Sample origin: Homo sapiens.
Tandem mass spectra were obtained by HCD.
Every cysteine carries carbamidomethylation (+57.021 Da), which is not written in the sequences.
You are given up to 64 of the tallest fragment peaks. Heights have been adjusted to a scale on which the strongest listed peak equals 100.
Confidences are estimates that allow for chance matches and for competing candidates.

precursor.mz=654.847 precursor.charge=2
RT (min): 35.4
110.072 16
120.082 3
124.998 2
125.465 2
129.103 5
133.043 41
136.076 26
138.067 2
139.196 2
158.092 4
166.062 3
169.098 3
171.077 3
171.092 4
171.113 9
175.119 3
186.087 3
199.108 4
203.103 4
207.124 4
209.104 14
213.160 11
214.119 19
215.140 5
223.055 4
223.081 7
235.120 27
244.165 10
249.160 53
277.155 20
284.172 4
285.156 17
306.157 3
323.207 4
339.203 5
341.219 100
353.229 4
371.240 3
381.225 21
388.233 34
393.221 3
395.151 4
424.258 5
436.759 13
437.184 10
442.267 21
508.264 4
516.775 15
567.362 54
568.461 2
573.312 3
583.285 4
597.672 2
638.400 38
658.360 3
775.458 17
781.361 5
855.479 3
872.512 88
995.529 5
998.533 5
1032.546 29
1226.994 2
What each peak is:
110.072: imm(H)
133.043: imm(C(cam))
136.076: imm(Y)
169.098: internal AP
207.124: internal PH-CO
209.104: internal HA
215.140: y2
235.120: internal PH
249.160: a2
277.155: b2
306.157: internal PHA
353.229: y3-H2O
371.240: y3
388.233: y7 2+
395.151: internal CPH
436.759: y8 2+
437.184: b3
508.264: y9-NH3 2+
516.775: y9 2+
567.362: y5
573.312: y10 2+
638.400: y6
775.458: y7
855.479: y8-NH3
872.512: y8
1032.546: y9
Rank 1: YICPHAPVRPV [confident]
Modifications: only the fixed ones
Molecular formula: C60H93N17O14S
Theoretical neutral mass: 1307.6809 Da
Species: Homo sapiens
Precursor neutral mass: 1307.679 Da
Residues whose order the peaks leave open: P7-V8, P10-V11